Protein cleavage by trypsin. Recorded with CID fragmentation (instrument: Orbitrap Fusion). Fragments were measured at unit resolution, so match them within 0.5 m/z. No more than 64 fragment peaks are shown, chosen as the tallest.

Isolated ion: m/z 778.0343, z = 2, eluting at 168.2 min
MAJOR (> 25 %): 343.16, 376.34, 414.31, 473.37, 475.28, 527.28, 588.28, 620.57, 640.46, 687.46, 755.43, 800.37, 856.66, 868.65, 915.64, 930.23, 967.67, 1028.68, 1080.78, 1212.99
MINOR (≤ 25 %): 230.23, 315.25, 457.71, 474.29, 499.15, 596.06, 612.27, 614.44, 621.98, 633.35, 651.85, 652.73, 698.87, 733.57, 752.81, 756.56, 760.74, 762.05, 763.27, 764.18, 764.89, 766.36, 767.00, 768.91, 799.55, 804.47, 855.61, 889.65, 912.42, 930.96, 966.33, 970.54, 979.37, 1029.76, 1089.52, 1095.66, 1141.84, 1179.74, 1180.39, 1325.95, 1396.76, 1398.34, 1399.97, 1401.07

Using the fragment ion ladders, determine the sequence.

Precursor at m/z 778.0343 and 2+, hence neutral mass 1554.054 Da.

Start at 19.018 (water plus a proton) and follow the y series from the C-terminus:
y1 376.34: +357.32 = K(+229.16)
y2 475.28: +98.94 = V
y3 588.28: +113.00 = L/I
y4 687.46: +99.18 = V
y5 800.37: +112.91 = L/I
y6 915.64: +115.27 = D
y7 1028.68: +113.04 = L/I
y8 1141.84: +113.16 = L/I
y9 1212.99: +71.15 = A
MH+ exceeds the last y ion by 342.07, corresponding to L/I with the terminal +229.16

Starting from a proton (1.007), the b series reads from the N-terminus:
b1 343.16: +342.15 = L/I with the terminal +229.16
b2 414.31: +71.15 = A
b3 527.28: +112.97 = L/I
b4 640.46: +113.18 = L/I
b5 755.43: +114.97 = D
b6 868.65: +113.22 = L/I
b7 967.67: +99.02 = V
b8 1080.78: +113.11 = L/I
b9 1179.74: +98.96 = V
What is left from the last b ion to MH+ less water: 357.31 = K(+229.16)

Match: [+229.1629]-IAILDLVLVK[+229.1629], calculated mass 1554.053 Da. The masses do not tell L from I, so that choice is not read from the ladders.

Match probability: 0.99
Peak annotations: 376.34 [y1]; 475.28 [y2]; 588.28 [y3]; 687.46 [y4]; 800.37 [y5]; 915.64 [y6]; 1028.68 [y7]; 1141.84 [y8]; 1212.99 [y9]; 343.16 [b1]; 414.31 [b2]; 527.28 [b3]; 640.46 [b4]; 755.43 [b5]; 868.65 [b6]; 967.67 [b7]; 1080.78 [b8]; 1179.74 [b9]; 315.25 [a1]; 768.91 [precursor-H2O^2]; 756.56 [b5 isotope]; 1029.76 [y7 isotope]